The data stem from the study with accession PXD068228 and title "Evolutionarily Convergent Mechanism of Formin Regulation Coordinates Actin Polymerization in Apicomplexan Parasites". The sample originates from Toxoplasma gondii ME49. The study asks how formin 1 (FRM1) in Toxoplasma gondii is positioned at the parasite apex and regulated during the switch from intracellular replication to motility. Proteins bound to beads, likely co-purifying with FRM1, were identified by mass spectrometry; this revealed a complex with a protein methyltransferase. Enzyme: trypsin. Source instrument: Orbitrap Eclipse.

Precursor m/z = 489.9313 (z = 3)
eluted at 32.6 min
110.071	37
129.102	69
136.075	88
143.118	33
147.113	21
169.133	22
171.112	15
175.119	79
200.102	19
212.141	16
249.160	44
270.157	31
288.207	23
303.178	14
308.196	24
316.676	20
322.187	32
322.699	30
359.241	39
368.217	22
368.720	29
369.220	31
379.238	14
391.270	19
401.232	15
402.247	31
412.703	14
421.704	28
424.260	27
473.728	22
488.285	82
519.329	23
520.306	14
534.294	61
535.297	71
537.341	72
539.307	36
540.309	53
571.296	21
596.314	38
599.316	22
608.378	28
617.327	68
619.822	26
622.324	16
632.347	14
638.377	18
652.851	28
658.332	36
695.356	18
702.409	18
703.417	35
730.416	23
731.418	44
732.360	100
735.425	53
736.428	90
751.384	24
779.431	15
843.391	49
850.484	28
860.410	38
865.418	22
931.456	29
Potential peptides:
1. KTPPLAQDEEALR (prob. 99%)
Modifications: none
Monoisotopic mass: 1466.7729 Da
Error: -0.6 ppm
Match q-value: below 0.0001
Protein match: mannosyl-oligosaccharide glucosidase (TGME49_242020, S8GPY2)
Taxon: Toxoplasma gondii
Measured neutral mass: 1466.772 Da
Stretches of unproven order: K1-T2
Assigned peaks:
| m/z | ion |
|---|---|
| 732.360 | y6+ |
| 736.428 | b7+ |
| 488.285 | y4+ |
| 175.119 | y1+ |
| 537.341 | b5+ |
| 617.327 | y5+ |
| 843.391 | y7-NH3+ |
| 359.241 | y3+ |
| 860.410 | y7+ |
| 931.456 | y8+ |
| 368.720 | b7++ |
| 421.704 | y7-H2O++ |
| 608.378 | b6+ |
| 424.260 | b4+ |
| 619.822 | y11++ |
| 308.196 | internal PPL |
| 288.207 | y2+ |
| 519.329 | b5-H2O+ |
| 599.316 | y5-H2O+ |
| 571.296 | y10++ |
| 200.102 | internal AQ |
| 212.141 | b2-H2O+ |
| 622.324 | internal PPLAQD |
| 379.238 | internal PPLA |
| 520.306 | b5-NH3+ |